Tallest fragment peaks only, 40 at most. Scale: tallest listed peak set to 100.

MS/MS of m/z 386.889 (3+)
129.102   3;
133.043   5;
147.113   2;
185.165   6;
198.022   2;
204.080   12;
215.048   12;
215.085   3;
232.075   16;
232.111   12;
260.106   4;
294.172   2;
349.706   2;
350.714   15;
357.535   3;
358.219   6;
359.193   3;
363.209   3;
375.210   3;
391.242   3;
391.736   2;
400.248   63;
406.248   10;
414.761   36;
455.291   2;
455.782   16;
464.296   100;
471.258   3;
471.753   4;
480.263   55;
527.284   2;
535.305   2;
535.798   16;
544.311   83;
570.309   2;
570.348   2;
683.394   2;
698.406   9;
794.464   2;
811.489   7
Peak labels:
464.296: y7(2+)
544.311: y8(2+)
414.761: y6(2+)
455.782: y7-NH3(2+)
535.798: y8-NH3(2+)
232.075: b2
204.080: a2
232.111: internal-C(cam)V-CO
406.248: y6-NH3(2+)
698.406: y5-NH3
811.489: y6-NH3
358.219: y5(2+)
133.043: imm. C(cam)
260.106: internal-C(cam)V
363.209: y8(3+)
129.102: y1-H2O
147.113: y1
349.706: y5-NH3(2+)
570.348: y4-NH3
Leading candidate: AC(cam)VLQRQRK
Match confidence: 99%
Intensity explained: 64% | Bond coverage: 5 of 8 | Order not fixed by the main ion series: Q5-R8

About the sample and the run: Digested with trypsin. The peptide ions were fragmented by HCD; the mass spectrometer was Orbitrap Exploris 480.